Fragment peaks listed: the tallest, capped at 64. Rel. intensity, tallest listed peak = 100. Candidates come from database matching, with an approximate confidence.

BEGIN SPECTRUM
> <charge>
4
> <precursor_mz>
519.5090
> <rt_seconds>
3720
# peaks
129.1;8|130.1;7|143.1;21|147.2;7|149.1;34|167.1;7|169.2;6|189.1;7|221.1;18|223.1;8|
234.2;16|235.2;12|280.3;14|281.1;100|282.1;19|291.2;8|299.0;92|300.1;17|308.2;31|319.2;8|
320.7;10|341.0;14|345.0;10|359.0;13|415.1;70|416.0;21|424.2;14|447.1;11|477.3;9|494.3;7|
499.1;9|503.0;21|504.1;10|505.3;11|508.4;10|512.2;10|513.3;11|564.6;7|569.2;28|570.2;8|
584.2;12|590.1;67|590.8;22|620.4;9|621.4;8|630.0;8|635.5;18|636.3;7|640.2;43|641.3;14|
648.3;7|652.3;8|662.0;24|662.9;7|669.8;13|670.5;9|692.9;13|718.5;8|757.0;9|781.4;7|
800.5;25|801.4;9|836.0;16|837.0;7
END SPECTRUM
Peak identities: 147.2 y_1; 308.2 b_2; 320.7 y_6^2; 415.1 y_3; 416.0 y_3 13C; 447.1 b_9^2; 494.3 y_4-H2O; 512.2 y_4; 569.2 y_5; 570.2 y_5 13C; 590.1 y_17^3; 620.4 b_6; 635.5 y_11^2; 640.2 y_6; 641.3 y_6 13C; 662.0 b_12^2; 692.9 y_12^2; 718.5 b_13^2; 757.0 y_14^2; 800.5 y_15^2; 836.0 y_16^2
Candidate sequences:
  LH(+57.02)PASGADSKDWLAGPHMK | possible, 45%
  (+57.02)-LHPASGADSKDWLAGPHMK | unlikely, 30%
Localization is not certain.

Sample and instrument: Protein digestion was performed with trypsin. The method of fragmentation was HCD. MS2 resolution: low (0.5 m/z tolerance).